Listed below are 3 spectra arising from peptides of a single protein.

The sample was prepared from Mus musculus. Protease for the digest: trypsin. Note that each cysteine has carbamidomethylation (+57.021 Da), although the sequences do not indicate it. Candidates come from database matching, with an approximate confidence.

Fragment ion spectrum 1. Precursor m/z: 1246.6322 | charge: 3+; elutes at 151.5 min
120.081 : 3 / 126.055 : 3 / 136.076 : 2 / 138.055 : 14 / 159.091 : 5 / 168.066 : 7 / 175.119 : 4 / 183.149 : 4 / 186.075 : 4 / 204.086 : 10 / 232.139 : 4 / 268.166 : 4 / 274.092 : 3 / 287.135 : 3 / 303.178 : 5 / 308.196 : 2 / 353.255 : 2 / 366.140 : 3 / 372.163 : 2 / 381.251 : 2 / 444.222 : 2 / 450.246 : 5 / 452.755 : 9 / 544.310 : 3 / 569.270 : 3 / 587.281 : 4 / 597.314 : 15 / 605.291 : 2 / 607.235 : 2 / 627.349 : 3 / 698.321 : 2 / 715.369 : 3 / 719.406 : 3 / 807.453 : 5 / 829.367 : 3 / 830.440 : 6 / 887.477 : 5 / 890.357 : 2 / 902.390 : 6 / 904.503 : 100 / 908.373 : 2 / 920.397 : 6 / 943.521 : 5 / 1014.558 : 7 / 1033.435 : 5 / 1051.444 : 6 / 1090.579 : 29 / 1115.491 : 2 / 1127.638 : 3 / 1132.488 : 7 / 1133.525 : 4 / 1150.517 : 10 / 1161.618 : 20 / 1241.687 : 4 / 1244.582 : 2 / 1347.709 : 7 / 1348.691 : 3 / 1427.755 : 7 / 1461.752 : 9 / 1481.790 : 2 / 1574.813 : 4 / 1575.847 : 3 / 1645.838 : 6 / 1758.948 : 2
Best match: ELGGFTEDAMVPLGLYTGQLALNWAWPPIFFGAR (near certain, 99%)
What each peak is: 120.081: Imm-F | 136.076: Imm-Y | 159.091: Imm-W | 175.119: y1 | 268.166: internal PLG | 287.135: internal TGQ | 303.178: y3 | 308.196: internal PPI | 372.163: internal NWA | 381.251: internal PLGL | 450.246: y4 | 452.755: y8++ | 544.310: internal PLGLY | 587.281: b6-H2O | 597.314: y5 | 605.291: b6 | 807.453: y7 | 887.477: y8-NH3 | 902.390: b9-H2O | 904.503: y8 | 920.397: b9 | 1033.435: b10-H2O | 1051.444: b10 | 1090.579: y9 | 1132.488: b11-H2O | 1150.517: b11 | 1161.618: y10 | 1347.709: y11 | 1461.752: y12 | 1574.813: y13 | 1758.948: y15

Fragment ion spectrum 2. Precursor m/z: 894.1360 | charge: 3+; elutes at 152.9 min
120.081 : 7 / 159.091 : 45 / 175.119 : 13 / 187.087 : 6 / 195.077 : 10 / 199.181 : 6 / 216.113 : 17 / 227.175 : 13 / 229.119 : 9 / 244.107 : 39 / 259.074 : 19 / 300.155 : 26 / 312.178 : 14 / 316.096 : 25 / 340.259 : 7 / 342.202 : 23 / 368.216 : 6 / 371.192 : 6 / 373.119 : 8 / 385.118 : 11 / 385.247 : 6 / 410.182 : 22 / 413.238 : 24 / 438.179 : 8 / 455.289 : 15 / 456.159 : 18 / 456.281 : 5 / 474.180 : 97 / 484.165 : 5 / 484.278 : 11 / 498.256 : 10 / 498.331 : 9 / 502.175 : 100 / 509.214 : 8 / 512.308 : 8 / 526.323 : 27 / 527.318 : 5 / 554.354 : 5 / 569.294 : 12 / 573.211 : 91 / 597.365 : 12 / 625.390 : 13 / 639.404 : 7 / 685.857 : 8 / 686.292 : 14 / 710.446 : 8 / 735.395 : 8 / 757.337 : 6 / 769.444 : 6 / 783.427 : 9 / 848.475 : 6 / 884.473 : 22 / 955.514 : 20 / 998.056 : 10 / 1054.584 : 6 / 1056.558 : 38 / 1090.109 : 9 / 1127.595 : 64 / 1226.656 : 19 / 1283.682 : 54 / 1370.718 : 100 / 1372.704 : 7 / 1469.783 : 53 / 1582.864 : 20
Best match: (-17.03)-QM(+15.99)GWALADLLLVSGVATATTLAWHR (near certain, 99%)
What each peak is: 159.091: Imm-W | 175.119: y1 | 195.077: b2-CH4SO | 199.181: internal LL-CO | 216.113: internal GW-CO | 227.175: internal LL | 229.119: internal DL | 244.107: internal GW | 259.074: b2 | 300.155: internal LAD | 312.178: y2 | 316.096: b3 | 340.259: internal LLL | 342.202: internal DLL | 371.192: internal ALAD | 413.238: internal LADL | 438.179: b4-CH4SO | 455.289: internal DLLL | 474.180: a4 | 484.165: b4-H2O | 498.256: y3 | 502.175: b4 | 509.214: b5-CH4SO | 569.294: y4 | 573.211: b5 | 685.857: y13++ | 686.292: b6 | 735.395: y14++ | 757.337: b7 | 783.427: y6 | 848.475: y16++ | 884.473: y7 | 955.514: y8 | 998.056: y19++ | 1056.558: y9 | 1090.109: y21++ | 1127.595: y10 | 1226.656: y11 | 1283.682: y12 | 1370.718: y13 | 1469.783: y14 | 1582.864: y15

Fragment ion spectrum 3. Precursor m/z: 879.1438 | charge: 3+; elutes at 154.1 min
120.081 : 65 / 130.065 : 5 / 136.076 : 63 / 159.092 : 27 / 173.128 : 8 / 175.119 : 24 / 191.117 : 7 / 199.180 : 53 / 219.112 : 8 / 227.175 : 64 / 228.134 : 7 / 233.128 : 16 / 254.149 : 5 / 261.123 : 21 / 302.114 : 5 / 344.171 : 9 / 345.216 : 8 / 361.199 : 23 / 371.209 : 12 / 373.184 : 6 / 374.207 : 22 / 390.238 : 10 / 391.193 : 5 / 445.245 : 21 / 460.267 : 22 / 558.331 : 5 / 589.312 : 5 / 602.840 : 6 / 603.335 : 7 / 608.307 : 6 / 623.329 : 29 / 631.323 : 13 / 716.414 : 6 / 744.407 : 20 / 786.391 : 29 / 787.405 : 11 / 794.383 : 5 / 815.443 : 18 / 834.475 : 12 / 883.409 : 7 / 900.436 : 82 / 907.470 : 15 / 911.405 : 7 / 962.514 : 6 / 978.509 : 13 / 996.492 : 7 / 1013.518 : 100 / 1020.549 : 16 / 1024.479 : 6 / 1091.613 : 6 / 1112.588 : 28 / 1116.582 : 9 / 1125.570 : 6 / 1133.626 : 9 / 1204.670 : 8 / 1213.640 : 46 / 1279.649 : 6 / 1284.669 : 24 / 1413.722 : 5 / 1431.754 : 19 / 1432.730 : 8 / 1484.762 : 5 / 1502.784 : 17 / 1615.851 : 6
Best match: LLYPYLAWLAFATVLNYYVWR (near certain, 99%)
What each peak is: 120.081: Imm-F | 136.076: Imm-Y | 159.092: Imm-W | 175.119: y1 | 191.117: internal AF-CO | 199.180: a2 | 219.112: internal AF | 227.175: b2 | 228.134: internal LN | 233.128: internal YP-CO | 261.123: internal YP | 344.171: y2-NH3 | 361.199: y2 | 371.209: internal LAW | 374.207: internal LYP | 390.238: b3 | 445.245: internal PYLA | 460.267: y3 | 623.329: y4 | 631.323: internal PYLAW | 744.407: internal PYLAWL | 786.391: y5 | 834.475: b7 | 883.409: y6-NH3 | 900.436: y6 | 996.492: y7-NH3 | 1013.518: y7 | 1020.549: b8 | 1112.588: y8 | 1133.626: b9 | 1204.670: b10 | 1213.640: y9 | 1284.669: y10 | 1413.722: y11-H2O | 1431.754: y11 | 1484.762: y12-H2O | 1502.784: y12 | 1615.851: y13

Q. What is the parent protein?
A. Translocator protein (Tspo, P50637).

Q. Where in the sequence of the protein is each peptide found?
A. ELGGFTEDAMVPLGLYTGQLALNWAWPPIFFGAR (70-103), QMGWALADLLLVSGVATATTLAWHR (104-128), LLYPYLAWLAFATVLNYYVWR (136-156).

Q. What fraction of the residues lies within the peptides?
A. A total of 80 of 169 residues (47%).